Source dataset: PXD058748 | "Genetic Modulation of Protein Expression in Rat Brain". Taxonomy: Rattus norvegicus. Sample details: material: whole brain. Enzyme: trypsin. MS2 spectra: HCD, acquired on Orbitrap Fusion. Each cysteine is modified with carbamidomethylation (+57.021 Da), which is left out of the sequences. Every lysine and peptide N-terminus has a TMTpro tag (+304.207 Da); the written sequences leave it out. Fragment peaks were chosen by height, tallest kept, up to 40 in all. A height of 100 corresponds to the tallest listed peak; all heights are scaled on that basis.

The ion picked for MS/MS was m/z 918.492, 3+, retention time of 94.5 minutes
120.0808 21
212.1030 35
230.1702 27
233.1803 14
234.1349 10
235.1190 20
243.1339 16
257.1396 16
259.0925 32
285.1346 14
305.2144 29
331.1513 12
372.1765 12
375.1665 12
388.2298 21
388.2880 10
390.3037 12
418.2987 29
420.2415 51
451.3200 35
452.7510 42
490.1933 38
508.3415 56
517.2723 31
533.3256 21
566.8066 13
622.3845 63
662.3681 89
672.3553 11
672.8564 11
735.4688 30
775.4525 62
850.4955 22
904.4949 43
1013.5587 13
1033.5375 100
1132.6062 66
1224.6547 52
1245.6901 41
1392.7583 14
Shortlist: {"DLEIEEVLFHPNYDINGK": "confident, 99%"}
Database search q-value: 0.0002
Observed mass: 2752.454 Da
Peak annotations: {"y1": 451.3200, "y2": 508.3415, "y3": 622.3845, "y4": 735.4688, "y5": 850.4955, "y6": 1013.5587, "y8": 1224.6547, "b1": 420.2415, "b2": 533.3256, "b3": 662.3681, "b4": 775.4525, "b5": 904.4949, "b6": 1033.5375, "b7": 1132.6062, "b8": 1245.6901, "b9": 1392.7583, "y9-H2O 2+": 672.3553, "internal PN": 212.1030, "internal HP": 235.1190, "internal LE": 243.1339, "internal FH-CO": 257.1396, "internal EE": 259.0925, "internal FH": 285.1346, "internal EIE": 372.1765, "internal PNY": 375.1665, "internal PNYD": 490.1933, "F immonium": 120.0808, "tag ion": 305.2144, "y9-H2O 2+ isotope": 672.8564}